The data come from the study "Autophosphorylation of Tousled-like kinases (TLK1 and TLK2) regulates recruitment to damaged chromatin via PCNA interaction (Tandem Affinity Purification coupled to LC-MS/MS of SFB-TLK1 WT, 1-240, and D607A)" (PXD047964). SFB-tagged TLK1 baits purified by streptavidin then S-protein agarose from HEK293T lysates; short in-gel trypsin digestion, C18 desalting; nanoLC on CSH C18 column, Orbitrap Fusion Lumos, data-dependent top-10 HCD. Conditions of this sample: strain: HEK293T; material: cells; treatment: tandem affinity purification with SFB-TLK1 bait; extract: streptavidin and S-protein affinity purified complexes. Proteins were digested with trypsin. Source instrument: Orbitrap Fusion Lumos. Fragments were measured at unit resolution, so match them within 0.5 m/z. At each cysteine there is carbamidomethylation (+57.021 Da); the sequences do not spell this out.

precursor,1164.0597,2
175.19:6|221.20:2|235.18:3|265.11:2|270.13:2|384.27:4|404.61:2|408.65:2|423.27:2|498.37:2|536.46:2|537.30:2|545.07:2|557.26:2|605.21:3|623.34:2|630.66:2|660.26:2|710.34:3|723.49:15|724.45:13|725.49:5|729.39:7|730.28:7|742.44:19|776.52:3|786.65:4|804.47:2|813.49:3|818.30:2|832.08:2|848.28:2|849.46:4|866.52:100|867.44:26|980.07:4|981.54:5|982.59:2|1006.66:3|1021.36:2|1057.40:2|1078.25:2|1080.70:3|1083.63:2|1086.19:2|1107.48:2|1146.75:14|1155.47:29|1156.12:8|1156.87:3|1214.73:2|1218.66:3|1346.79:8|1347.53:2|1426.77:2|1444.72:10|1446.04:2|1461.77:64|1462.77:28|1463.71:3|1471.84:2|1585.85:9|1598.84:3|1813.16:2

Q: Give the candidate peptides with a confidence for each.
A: RINNEDNSQFKDHPTLNER (0.99)

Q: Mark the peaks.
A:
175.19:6 y1|221.20:2 ?|235.18:3 ?|265.11:2 ?|270.13:2 ?|384.27:4 b3|404.61:2 ?|408.65:2 ?|423.27:2 ?|498.37:2 b4|536.46:2 b9²⁺|537.30:2 ?|545.07:2 ?|557.26:2 ?|605.21:3 ?|623.34:2 ?|630.66:2 ?|660.26:2 ?|710.34:3 ?|723.49:15 ?|724.45:13 ?|725.49:5 ?|729.39:7 y6|730.28:7 ?|742.44:19 b6|776.52:3 ?|786.65:4 ?|804.47:2 ?|813.49:3 ?|818.30:2 ?|832.08:2 ?|848.28:2 ?|849.46:4 y7-NH3|866.52:100 y7|867.44:26 y7 13C|980.07:4 ?|981.54:5 y8|982.59:2 y8 13C|1006.66:3 ?|1021.36:2 ?|1057.40:2 ?|1078.25:2 ?|1080.70:3 ?|1083.63:2 ?|1086.19:2 ?|1107.48:2 ?|1146.75:14 ?|1155.47:29 ?|1156.12:8 ?|1156.87:3 ?|1214.73:2 ?|1218.66:3 b10|1346.79:8 b11|1347.53:2 ?|1426.77:2 ?|1444.72:10 b12-NH3|1446.04:2 ?|1461.77:64 b12|1462.77:28 b12 13C|1463.71:3 ?|1471.84:2 y12|1585.85:9 y13|1598.84:3 b13|1813.16:2 ?